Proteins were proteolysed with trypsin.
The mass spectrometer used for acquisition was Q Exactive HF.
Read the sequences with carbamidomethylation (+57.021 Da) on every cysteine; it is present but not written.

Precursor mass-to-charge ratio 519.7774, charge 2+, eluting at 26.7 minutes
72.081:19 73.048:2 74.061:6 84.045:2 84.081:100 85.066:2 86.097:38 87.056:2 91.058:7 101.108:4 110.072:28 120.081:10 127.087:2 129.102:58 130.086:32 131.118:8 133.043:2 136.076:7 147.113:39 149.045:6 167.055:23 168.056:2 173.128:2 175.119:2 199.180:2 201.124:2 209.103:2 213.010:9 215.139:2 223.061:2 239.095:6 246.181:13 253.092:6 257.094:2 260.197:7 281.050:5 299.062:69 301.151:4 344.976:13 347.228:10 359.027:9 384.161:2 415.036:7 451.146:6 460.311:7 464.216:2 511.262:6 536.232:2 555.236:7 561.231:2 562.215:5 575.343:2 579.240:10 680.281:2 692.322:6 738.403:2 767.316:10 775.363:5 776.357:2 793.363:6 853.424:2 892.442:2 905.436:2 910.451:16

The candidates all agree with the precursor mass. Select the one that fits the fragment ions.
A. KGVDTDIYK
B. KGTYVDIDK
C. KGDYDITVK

Answer C: KGDYDITVK. Per candidate, the matched b and y ions number 4 for A, 4 for B and 14 for C.

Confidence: 99%
Annotation:
72.081: immonium V
74.061: immonium T
84.081: immonium K-NH3
86.097: immonium L/I
101.108: a1
129.102: y1-H2O
130.086: y1-NH3
136.076: immonium Y
147.113: y1
246.181: y2
301.151: b3
347.228: y3
451.146: int GDYD
460.311: y4
464.216: b4
511.262: p-NH3 2+
561.231: b5-H2O
562.215: b5-NH3
575.343: y5
579.240: b5
692.322: b6
738.403: y6
775.363: b7-H2O
776.357: b7-NH3
793.363: b7
853.424: y7
892.442: b8
910.451: y8